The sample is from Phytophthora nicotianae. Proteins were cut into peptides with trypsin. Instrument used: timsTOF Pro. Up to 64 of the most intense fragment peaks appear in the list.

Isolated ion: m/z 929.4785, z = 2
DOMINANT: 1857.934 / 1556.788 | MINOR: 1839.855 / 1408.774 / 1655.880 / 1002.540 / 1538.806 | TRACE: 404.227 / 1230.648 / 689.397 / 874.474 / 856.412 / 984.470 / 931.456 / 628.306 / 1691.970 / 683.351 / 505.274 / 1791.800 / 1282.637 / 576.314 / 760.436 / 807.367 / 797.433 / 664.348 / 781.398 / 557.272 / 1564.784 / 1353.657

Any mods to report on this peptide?
No, none.

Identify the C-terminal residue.
That is arginine (R).

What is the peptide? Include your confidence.
SDVPTGADIQNALATATGR
Confidence: 0.99

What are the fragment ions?
404.227 [y4] | 505.274 [y5] | 576.314 [y6] | 689.397 [y7] | 760.436 [y8] | 856.412 [b9] | 874.474 [y9] | 984.470 [b10] | 1002.540 [y10] | 1230.648 [y12] | 1282.637 [b13] | 1353.657 [b14] | 1538.806 [y16-H2O] | 1655.880 [y17] | 1857.934 [precursor]

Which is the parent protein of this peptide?
Glutaredoxin (AM587_10004741, W2LRG7), residues 60 to 78.

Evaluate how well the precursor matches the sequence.
Expected m/z 929.4687; deviation +10.6 ppm.

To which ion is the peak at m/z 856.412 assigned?
Peak m/z 856.412 -> b9: the first 9 residues (SDVPTGADI), charge 1+.